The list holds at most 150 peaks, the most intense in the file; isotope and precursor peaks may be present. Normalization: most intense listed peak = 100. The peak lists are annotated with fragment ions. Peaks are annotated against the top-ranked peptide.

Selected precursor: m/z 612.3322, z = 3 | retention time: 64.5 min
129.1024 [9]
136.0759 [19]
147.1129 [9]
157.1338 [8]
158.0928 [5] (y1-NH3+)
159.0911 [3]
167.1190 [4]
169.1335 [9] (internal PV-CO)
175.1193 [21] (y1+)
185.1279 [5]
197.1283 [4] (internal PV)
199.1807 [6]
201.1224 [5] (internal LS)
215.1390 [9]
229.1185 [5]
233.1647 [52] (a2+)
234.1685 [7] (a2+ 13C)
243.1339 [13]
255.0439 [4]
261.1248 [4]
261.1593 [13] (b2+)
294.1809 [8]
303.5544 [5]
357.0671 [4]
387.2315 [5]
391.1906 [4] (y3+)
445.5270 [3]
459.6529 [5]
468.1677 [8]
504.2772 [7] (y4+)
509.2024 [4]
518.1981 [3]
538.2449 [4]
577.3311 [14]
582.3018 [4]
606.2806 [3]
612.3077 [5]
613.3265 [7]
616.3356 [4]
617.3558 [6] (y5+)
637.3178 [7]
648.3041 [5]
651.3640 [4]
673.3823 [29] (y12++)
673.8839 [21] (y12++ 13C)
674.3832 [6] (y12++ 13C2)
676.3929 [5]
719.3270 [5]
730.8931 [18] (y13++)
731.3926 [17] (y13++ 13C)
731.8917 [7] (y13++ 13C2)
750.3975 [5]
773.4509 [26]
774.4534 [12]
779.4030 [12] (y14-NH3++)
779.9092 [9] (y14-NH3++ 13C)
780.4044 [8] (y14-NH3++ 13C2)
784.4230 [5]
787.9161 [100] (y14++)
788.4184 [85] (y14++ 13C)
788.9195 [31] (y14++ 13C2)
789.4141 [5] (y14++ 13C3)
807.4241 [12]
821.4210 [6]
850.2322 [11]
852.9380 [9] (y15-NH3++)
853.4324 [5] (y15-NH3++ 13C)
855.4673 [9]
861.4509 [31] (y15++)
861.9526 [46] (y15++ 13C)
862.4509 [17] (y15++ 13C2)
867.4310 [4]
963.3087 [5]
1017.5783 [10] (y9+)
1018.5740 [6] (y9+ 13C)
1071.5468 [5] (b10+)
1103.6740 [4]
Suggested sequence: LFNDTARPVGFLLSER [99%]
PTMs: none; Formula: C83H131N23O24; Calculated mass: 1833.9737 Da; Mass error: +0.6 ppm; Matched intensity: 66%; Bonds covered: 10 of 15; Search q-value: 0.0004

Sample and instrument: Sample origin: Bos taurus. Kidney cortex and medulla powder was lysed, separated by SDS-PAGE, and each lane cut into 10 slices for in-gel trypsin digestion. Peptides were run on EASY-nLC 1200 C18 nanoLC with a Q Exactive HF Orbitrap; slice data merged per animal. Protease: trypsin. Mass spectrometer used: Q Exactive HF.